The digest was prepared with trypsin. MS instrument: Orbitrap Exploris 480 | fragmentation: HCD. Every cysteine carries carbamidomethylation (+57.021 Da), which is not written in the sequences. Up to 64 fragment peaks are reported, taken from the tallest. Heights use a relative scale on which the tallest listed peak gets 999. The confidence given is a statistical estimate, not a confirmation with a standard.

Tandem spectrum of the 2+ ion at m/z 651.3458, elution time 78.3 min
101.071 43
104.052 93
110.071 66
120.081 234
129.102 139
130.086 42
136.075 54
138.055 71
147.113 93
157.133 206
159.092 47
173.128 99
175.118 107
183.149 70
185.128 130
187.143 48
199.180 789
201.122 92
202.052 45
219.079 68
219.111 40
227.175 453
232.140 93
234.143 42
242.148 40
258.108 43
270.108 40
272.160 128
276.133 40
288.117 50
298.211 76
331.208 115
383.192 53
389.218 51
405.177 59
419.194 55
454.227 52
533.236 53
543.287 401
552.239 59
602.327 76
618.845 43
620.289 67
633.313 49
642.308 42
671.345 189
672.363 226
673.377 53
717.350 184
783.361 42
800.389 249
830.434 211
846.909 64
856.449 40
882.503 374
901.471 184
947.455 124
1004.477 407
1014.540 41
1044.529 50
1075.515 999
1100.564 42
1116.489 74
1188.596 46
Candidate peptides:
  IIAGFEQPDVGR	0.99
Formula: C58H92N16O18 | Theoretical neutral mass: 1300.6776 Da | Mass error: -0.4 ppm | Cleavages seen: 11 of 11 | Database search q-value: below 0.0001 | Measured neutral mass: 1300.677 Da | Residues the ladder does not order: none
Annotated peaks: 175.12 y1, 232.14 y2, 331.21 y3, 543.29 y5, 671.35 y6, 800.39 y7, 947.46 y8, 1004.48 y9, 1075.52 y10, 1188.60 y11, 227.18 b2, 298.21 b3, 856.45 b8, 783.36 y7-NH3, 199.18 a2, 157.13 internal IA-CO, 185.13 internal IA, 242.15 internal IAG, 258.11 internal EQ, 276.13 internal AGF, 389.22 internal IAGF, 405.18 internal FEQ, 101.07 Q immonium, 120.08 F immonium
Further peaks fit a co-eluting peptide: EGTLALDGEIAGR, charge 2, m/z 651.34; its peaks: 288.12 b3, 602.33 y6, 717.35 y7, 830.43 y8, 901.47 y9